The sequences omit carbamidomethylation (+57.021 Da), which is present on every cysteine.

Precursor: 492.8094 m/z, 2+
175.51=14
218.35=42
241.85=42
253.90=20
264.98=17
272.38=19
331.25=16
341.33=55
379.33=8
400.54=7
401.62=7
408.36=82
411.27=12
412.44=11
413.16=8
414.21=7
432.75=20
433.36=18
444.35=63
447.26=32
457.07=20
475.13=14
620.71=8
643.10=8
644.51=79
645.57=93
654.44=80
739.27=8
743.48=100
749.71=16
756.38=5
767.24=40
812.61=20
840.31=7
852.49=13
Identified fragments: 218.35 (y2) | 331.25 (y3) | 444.35 (y4) | 644.51 (y6) | 743.48 (y7) | 341.33 (b4) | 654.44 (b7)
Proposed sequence: AGIVAELLAK
Reliability: 99%
Formula: C45H81N11O13; Precursor error: +2.8 ppm; Matched intensity: 43%; Bonds covered: 5 of 9; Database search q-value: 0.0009; Protein: RRM domain-containing protein (M408DRAFT_17535, A0A0C3AZM0); Precursor neutral mass: 983.604 Da; Order taken from the database: A1-I3, A5-E6, A9-K10

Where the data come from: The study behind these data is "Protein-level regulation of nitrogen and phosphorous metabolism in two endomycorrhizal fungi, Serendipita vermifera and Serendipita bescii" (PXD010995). Sample organism: Serendipita vermifera MAFF 305830. Experimental condition: method: 2D LC-MS/MS, LTQ Orbitrap. Proteins were proteolysed with trypsin. Fragments were measured at unit resolution, so match them within 0.5 m/z.